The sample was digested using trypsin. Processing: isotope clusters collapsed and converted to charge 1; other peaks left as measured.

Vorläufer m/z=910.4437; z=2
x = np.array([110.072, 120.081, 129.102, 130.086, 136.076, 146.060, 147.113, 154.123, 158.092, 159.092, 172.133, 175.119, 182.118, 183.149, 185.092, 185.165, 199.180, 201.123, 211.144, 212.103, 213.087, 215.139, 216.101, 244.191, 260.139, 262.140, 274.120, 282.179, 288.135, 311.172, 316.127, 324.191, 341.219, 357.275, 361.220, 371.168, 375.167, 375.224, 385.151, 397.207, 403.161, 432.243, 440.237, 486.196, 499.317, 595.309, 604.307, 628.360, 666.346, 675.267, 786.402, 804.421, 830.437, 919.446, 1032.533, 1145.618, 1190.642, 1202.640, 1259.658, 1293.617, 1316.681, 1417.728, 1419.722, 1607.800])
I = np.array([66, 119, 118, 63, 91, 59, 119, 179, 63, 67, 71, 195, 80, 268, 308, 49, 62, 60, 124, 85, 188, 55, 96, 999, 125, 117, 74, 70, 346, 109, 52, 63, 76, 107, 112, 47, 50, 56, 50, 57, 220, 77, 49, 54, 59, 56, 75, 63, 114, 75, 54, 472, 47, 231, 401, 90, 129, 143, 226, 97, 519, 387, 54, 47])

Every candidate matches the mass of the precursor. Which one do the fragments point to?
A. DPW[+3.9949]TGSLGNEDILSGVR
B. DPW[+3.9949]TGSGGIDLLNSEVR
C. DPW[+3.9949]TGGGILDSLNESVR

C, which is DPW[+3.9949]TGGGILDSLNESVR.

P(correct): 0.90
Peak assignments: 158.092 = y1-NH3, 159.092 = imm W, 175.119 = y1, 185.092 = a2, 201.123 = SL internal, 213.087 = b2, 260.139 = PW[+3.9949]-CO internal, 288.135 = PW[+3.9949] internal, 341.219 = GGIL internal, 361.220 = y3, 375.167 = a3, 385.151 = b3-H2O, 403.161 = b3, 486.196 = b4-H2O, 604.307 = y5, 675.267 = b7, 804.421 = y7, 919.446 = y8, 1032.533 = y9, 1145.618 = y10, 1202.640 = y11, 1259.658 = y12, 1316.681 = y13, 1417.728 = y14, 1607.800 = y15